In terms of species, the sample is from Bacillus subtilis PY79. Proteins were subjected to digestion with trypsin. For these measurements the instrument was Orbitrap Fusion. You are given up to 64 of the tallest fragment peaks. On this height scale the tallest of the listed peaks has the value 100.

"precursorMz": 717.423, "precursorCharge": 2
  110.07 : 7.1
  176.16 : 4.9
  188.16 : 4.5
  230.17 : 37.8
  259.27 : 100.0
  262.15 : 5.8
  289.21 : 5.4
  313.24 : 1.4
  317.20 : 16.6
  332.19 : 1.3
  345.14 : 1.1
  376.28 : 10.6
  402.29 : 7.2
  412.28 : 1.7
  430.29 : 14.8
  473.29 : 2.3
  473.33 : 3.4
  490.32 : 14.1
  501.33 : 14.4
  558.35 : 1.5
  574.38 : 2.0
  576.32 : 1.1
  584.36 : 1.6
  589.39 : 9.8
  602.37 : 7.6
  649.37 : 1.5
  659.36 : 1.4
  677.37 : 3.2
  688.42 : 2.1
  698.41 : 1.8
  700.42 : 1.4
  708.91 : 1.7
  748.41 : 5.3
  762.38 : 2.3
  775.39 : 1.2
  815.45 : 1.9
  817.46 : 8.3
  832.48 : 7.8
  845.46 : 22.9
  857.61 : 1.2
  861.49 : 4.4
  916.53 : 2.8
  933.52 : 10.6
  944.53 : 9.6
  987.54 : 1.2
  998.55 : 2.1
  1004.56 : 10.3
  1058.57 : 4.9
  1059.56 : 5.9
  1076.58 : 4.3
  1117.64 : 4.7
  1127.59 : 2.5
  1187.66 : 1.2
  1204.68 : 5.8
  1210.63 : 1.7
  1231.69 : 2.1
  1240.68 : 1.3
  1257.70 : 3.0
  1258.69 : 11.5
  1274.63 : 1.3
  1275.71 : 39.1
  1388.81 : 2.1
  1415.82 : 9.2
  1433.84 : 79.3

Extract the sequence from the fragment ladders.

The precursor at m/z 717.423, charge 2+, has a neutral mass of 1432.831 Da.

Reading the y ions from the C-terminus, with water plus a proton (19.018) as the start:
y1 376.28: +357.26 = K(+229.16)
y2 490.32: +114.04 = N
y3 589.39: +99.07 = V
y5 832.48: +243.09 = a gap that could be D + Q, or E + N, or G + W
y6 933.52: +101.04 = T
y7 1004.56: +71.04 = A
y8 1117.64: +113.08 = L/I
Between the last y ion and the whole peptide (MH+): 316.20 = S with the terminal +229.16

b ladder as read from the N-terminus, with a proton (1.007) as the base:
b1 317.20: +316.19 = S with the terminal +229.16
b2 430.29: +113.09 = L/I
b3 501.33: +71.04 = A
b4 602.37: +101.04 = T
b6 845.46: +243.09 = a gap that could be D + Q, or E + N, or G + W
b7 944.53: +99.07 = V
b8 1058.57: +114.04 = N
Between the last b ion and the whole peptide (MH+ - H2O): 357.26 = K(+229.16)

So far the sequence reads [+229.1629]-SLAT[243.09 Da]VNK[+229.1629], with masses in place of the unread parts. L stands for leucine or isoleucine, which have the same mass.

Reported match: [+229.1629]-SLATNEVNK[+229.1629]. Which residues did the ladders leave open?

243.09 Da is NE, whose residues add up to 243.086.
Calculated mass 1432.829 Da; observed 1432.831 Da.

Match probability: 99%
Ion assignments: 230.17 intact tag | 289.21 a1 | 317.20 b1 | 345.14 int(TNE) | 376.28 y1 | 402.29 a2 | 412.28 b2-H2O | 430.29 b2 | 473.29 y2-NH3 | 473.33 a3 | 490.32 y2 | 501.33 b3 | 574.38 a4 | 584.36 b4-H2O | 589.39 y3 | 602.37 b4 | 698.41 b5-H2O | 700.42 y4-H2O | 708.91 precursor-NH3^2 | 815.45 y5-NH3 | 817.46 a6 | 832.48 y5 | 845.46 b6 | 933.52 y6 | 944.53 b7 | 987.54 y7-NH3 | 1004.56 y7 | 1058.57 b8 | 1117.64 y8 | 1433.84 precursor